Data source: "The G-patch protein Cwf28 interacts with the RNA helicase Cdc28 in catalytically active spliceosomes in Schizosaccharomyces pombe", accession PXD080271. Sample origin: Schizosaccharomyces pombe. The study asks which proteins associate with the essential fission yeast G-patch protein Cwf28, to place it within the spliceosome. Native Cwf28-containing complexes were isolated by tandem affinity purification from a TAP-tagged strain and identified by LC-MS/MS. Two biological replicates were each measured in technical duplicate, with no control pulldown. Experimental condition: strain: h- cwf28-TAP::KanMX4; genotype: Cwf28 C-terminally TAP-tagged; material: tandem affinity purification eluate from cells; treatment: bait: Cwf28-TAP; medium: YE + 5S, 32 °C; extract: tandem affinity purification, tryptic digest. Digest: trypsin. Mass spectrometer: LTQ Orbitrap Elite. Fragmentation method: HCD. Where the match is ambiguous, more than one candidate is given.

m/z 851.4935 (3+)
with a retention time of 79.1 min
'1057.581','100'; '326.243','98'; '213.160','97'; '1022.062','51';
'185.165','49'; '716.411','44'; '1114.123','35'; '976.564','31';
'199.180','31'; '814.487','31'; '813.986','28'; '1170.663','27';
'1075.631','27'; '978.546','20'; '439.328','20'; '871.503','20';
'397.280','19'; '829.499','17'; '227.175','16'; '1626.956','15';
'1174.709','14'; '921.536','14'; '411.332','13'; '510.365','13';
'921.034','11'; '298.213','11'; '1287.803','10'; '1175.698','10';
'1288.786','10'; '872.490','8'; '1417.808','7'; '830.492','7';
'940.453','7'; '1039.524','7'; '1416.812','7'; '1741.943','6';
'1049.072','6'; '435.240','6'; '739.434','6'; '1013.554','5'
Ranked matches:
  LVLIASDVDPIELVVFLPALC(+57.02)KK (99%)
Molecular formula: C120H202N26O32S | Precursor error: -4.4 ppm | Intensity explained: 91% | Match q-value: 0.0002 | Protein: Large ribosomal subunit protein eL8 (rpl8, O13672) | Location: 150-172 | Taxon: Schizosaccharomyces pombe | Order taken from the database: L1-V2, P10-L13, P18-L20, C21-K23
Fragment ions:
mz,ion
435.240,y3
716.411,y6
829.499,y7
976.564,y8
1075.631,y9
1174.709,y10
1626.956,y14
813.986,y14^2
871.503,y15^2
921.034,y16^2
978.546,y17^2
1022.062,y18^2
1057.581,y19^2
1114.123,y20^2
1170.663,y21^2
213.160,b2
326.243,b3
439.328,b4
510.365,b5
1013.554,y18-NH3^2
1049.072,y19-NH3^2
185.165,a2
411.332,a4
199.180,internal LI-CO
227.175,internal LI
298.213,internal LIA
397.280,internal VLIA
814.487,y14^2 13C
921.536,y16^2 13C